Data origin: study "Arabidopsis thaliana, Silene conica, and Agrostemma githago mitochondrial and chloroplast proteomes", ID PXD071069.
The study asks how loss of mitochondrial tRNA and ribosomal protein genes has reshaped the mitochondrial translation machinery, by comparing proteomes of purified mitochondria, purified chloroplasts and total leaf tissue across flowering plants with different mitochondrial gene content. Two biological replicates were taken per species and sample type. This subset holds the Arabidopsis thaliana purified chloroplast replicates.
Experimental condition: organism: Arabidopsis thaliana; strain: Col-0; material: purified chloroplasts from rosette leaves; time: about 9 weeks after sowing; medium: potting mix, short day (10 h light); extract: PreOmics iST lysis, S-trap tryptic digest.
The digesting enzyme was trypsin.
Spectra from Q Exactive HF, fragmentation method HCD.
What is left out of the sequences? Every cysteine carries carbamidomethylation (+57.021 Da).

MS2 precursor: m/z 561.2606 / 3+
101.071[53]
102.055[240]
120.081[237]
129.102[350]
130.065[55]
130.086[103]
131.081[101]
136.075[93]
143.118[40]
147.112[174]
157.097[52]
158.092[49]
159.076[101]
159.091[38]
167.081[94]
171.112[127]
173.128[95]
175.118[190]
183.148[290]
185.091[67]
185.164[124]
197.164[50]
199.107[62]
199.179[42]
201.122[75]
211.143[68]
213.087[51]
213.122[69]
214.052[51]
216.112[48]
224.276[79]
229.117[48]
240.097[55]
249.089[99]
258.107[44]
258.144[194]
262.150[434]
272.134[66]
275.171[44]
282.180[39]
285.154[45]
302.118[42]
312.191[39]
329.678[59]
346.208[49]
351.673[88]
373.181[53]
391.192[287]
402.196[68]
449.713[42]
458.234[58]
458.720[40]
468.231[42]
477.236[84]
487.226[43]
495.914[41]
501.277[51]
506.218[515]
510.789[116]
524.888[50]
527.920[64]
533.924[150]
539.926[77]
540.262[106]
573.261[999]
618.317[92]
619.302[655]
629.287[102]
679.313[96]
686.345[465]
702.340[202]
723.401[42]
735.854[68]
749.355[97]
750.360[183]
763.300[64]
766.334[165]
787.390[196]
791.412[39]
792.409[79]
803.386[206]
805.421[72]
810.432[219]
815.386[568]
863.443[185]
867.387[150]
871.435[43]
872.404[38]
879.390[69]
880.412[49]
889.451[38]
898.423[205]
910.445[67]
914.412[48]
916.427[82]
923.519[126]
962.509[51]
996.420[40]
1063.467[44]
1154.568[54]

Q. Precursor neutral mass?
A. From (m/z − 1.00728) × 3 we get 1680.760 Da.

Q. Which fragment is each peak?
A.
m/z 175.118: y1 +R
m/z 262.150: y2 +S
m/z 391.192: y3 +E
m/z 506.218: y4 +D
m/z 619.302: y5 +L
m/z 766.334: y6 +M(+15.99)
m/z 867.387: y7 +T
m/z 996.420: y8 +E
m/z 272.134: b2 +DR
m/z 458.234: b4 +VS
m/z 573.261: b5 +D
m/z 686.345: b6 +L
m/z 815.386: b7 +E
m/z 916.427: b8 +T
m/z 458.720: b8 2+
m/z 1063.467: b9 +M(+15.99)
m/z 158.092: y1-NH3
m/z 373.181: y3-H2O
m/z 702.340: y6-CH4SO
m/z 803.386: y7-CH4SO
m/z 898.423: b8-H2O
m/z 449.713: b8-H2O 2+
m/z 787.390: a7
m/z 539.926: precursor-CH4SO 3+
m/z 201.122: internal-DL-CO
m/z 229.117: internal-DL
m/z 249.089: internal-TM(+15.99)
m/z 102.055: Imm-E
m/z 540.262: precursor-CH4SO 3+ isotope

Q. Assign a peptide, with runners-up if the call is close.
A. {"DRVSDLETM(+15.99)LDESR": "confident, 99%"}

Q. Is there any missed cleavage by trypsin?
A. The count is 1, after R2.

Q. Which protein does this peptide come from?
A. MAR-binding filament-like protein 1 (MFP1, Q9LW85, Arabidopsis thaliana), residues 455 to 468; number of other genes with the same peptide: 2.